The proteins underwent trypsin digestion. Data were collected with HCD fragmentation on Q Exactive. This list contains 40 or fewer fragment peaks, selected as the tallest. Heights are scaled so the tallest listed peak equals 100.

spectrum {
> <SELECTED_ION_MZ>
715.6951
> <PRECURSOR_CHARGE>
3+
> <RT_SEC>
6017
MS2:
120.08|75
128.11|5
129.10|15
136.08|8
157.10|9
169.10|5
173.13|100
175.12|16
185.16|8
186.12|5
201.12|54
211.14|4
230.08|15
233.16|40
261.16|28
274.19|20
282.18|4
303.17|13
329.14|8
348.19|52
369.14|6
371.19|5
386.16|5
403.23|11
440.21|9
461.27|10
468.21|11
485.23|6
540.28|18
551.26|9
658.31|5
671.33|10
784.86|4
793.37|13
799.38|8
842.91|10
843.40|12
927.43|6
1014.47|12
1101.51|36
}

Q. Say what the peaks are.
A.
y1	175.12
y2	274.19
y3	403.23
y4	540.28
y5	671.33
y6	799.38
y8	1014.47
y9	1101.51
y9^2	551.26
y14^2	793.37
y15^2	842.91
b2	201.12
b3	348.19
b4	461.27
y14-NH3^2	784.86
a2	173.13
internal VG-CO	129.10
internal VG	157.10
internal DN	230.08
internal IF-CO	233.16
internal IF	261.16
internal VDN	329.14
internal VGVD	371.19
internal GVDN	386.16
imm F	120.08
y15^2 isotope	843.40

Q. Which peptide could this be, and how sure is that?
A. {"SIFIVGVDNVSSQQMHEVR": "99%"}